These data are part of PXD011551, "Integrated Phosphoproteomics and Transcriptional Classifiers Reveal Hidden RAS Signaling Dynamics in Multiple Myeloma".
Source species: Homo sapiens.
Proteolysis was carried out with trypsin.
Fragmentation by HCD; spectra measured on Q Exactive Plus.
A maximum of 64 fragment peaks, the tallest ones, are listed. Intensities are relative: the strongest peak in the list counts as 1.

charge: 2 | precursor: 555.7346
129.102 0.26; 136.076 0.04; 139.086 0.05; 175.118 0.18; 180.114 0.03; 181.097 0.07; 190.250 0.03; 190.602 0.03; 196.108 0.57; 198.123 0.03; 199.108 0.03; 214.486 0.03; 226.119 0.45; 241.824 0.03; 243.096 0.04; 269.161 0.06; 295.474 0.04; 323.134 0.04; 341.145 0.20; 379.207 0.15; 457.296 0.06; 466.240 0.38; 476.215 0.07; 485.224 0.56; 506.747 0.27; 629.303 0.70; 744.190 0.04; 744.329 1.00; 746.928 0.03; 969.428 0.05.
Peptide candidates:
  AS[Phospho]KDYSGFR (confidence 0.99)
Molecular formula: C45H68N13O18P | Theoretical neutral mass: 1109.4543 Da | Intensity explained: 50% | Bond coverage: 5 of 8 | Organism: Homo sapiens
Labelled peaks:
129.102 0.26 <unknown>; 136.076 0.04 <Imm-Y>; 139.086 0.05 <unknown>; 175.118 0.18 <y1>; 180.114 0.03 <unknown>; 181.097 0.07 <unknown>; 190.250 0.03 <unknown>; 190.602 0.03 <unknown>; 196.108 0.57 <unknown>; 198.123 0.03 <unknown>; 199.108 0.03 <unknown>; 214.486 0.03 <unknown>; 226.119 0.45 <unknown>; 241.824 0.03 <unknown>; 243.096 0.04 <unknown>; 269.161 0.06 <b3-H3PO4>; 295.474 0.04 <unknown>; 323.134 0.04 <unknown>; 341.145 0.20 <unknown>; 379.207 0.15 <y3>; 457.296 0.06 <unknown>; 466.240 0.38 <y4>; 476.215 0.07 <unknown>; 485.224 0.56 <unknown>; 506.747 0.27 <p-H3PO4++>; 629.303 0.70 <y5>; 744.190 0.04 <unknown>; 744.329 1.00 <y6>; 746.928 0.03 <unknown>; 969.428 0.05 <unknown>.